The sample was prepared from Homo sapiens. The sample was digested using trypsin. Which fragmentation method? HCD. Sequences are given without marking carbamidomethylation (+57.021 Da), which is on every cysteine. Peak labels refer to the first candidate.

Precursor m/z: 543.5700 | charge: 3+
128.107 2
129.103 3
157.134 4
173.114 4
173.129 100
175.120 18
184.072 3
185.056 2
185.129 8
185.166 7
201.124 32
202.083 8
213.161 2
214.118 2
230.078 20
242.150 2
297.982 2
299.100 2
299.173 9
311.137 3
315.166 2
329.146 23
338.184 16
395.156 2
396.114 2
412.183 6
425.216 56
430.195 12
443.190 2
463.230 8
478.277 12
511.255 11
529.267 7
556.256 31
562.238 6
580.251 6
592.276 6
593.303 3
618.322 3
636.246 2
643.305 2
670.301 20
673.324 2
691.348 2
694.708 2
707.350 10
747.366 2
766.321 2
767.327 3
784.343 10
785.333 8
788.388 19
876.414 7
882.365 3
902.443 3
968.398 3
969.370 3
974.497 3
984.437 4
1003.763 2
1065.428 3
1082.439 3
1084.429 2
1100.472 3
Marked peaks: y1 = 175.12; y2 = 338.18; y3 = 425.22; y4 = 556.26; y5 = 670.30; y6 = 784.34; b2 = 201.12; b3 = 315.17; b4 = 430.20; b5 = 529.27; b6 = 643.31; y8-H2O = 968.40; y8-NH3 = 969.37; y9-H2O = 1082.44; b4-H2O = 412.18; b5-H2O = 511.26; a2 = 173.13; int(NS-H2O) = 184.07; int(NS) = 202.08; int(VN) = 214.12; int(ND) = 230.08; int(VND) = 329.15; int(NDVN) = 443.19
Ranking: {"TVNDVNSN[+0.9840]NNMSYR": "weak, 60%", "TVNDVNSNN[+0.9840]NMSYR": "very weak, 20%", "TVNDVN[+0.9840]SNNNMSYR": "very weak, 15%"}
Localization is not certain.
Source protein: Activating transcription factor 7-interacting protein 1 (ATF7IP, Q6VMQ6)
Observed mass: 1627.688 Da